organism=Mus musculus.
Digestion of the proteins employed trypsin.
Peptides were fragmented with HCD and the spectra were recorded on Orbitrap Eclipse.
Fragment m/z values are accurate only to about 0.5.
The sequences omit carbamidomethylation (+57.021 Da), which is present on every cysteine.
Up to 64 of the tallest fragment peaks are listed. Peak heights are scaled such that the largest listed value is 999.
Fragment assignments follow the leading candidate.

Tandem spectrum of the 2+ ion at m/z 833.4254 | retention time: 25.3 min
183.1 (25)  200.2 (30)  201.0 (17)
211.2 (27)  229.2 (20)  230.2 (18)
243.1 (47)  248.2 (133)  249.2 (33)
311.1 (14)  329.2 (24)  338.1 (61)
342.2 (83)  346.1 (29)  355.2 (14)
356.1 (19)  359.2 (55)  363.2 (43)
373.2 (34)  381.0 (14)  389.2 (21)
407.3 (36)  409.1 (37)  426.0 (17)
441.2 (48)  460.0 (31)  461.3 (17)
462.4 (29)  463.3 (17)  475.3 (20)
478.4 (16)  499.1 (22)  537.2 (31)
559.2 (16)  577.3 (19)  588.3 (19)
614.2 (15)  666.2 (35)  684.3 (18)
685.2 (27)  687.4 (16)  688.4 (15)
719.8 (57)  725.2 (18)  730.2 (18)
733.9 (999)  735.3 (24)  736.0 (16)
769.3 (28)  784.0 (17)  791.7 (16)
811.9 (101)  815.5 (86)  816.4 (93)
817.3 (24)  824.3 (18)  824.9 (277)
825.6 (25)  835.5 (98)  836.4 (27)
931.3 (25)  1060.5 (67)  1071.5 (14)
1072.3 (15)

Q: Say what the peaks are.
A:
359.2	y3
1060.5	y9
733.9	y13²⁺
200.2	b2
735.3	b7
342.2	y3-NH3
183.1	b2-NH3

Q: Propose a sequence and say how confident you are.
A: KAPPLVENEEAEPSR, very high

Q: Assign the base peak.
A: That peak, m/z 733.9, is y13²⁺: the last 13 residues (PPLVENEEAEPSR), charge 2+.

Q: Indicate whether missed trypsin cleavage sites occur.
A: 1 in total, after K1.